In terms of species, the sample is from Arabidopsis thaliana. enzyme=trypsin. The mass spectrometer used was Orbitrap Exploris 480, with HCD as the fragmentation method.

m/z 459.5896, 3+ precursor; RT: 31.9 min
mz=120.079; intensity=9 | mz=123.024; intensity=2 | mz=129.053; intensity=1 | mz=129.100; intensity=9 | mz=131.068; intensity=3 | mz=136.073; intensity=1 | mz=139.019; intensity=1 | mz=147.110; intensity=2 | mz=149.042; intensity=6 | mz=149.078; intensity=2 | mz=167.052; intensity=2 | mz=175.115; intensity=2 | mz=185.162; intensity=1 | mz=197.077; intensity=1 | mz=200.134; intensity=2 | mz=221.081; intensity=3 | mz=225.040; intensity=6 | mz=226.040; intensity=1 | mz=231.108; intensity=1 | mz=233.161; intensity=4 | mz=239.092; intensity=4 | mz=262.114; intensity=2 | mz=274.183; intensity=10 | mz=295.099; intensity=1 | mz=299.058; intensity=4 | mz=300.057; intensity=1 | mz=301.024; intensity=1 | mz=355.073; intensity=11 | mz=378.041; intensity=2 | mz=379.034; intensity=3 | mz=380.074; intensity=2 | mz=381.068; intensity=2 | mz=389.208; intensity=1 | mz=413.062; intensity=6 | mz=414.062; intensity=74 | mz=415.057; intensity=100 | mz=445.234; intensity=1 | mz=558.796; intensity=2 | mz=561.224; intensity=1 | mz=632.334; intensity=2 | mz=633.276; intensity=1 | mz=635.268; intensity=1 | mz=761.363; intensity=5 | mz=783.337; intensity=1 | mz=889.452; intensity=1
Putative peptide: LFNLKKEDDVR (0.90)
Molecular formula: C61H101N17O19
Monoisotopic mass: 1375.7460 Da
Precursor mass error: +0.7 ppm
Bonds covered: 8 of 10
Stretches of unproven order: N3-L4, E7-D8
Fragment assignments: y2 at 274.183 | immonium F at 120.079 | y6 at 761.363 | a2 at 233.161 | y10^2+ at 632.334 | y9^2+ at 558.796 | y1 at 175.115 | y7 at 889.452 | y5 at 633.276 | y3 at 389.208 | y7^2+ at 445.234